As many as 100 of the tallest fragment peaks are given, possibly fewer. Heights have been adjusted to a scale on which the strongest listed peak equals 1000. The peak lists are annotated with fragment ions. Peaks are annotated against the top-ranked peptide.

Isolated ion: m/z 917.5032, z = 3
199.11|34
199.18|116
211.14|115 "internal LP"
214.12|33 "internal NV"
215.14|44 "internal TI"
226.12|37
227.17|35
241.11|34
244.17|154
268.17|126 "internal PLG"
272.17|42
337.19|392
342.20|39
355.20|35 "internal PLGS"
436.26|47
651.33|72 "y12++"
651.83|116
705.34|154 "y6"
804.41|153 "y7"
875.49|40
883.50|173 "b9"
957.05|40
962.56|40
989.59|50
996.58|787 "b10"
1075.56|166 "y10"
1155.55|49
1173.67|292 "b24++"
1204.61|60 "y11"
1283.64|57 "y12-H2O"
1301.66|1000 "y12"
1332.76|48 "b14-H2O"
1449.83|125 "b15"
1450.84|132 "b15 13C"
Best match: KASLNVGNVLPLGSVPEGTIVSNVEEK [90%]
Modifications: none | Chemical formula: C120H204N32O41 | Monoisotopic mass: 2749.4862 Da | Mass error: +0.6 ppm | Explained intensity: 74% | Bond coverage: 8 of 26 | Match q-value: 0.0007 | Source protein: Large ribosomal subunit protein uL2B (RPL2B, P0CX46) | Residues: 93-119 | Measured neutral mass: 2749.488 Da | Order taken from the database: K1-V9, P11-V15, G18-I20, S22-V24, E25-K27

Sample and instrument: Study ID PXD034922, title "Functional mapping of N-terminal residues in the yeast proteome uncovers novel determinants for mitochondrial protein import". The sample is from Saccharomyces cerevisiae. Conditions of this sample: strain: BY4741; material: cells; genotype: NAT3-protein A tagged; treatment: bait Nat3p (NatB); extract: IgG affinity purification of translating ribosomes (sel-TRAP). Digestion of the proteins employed trypsin. Spectra were recorded on Q Exactive using HCD fragmentation.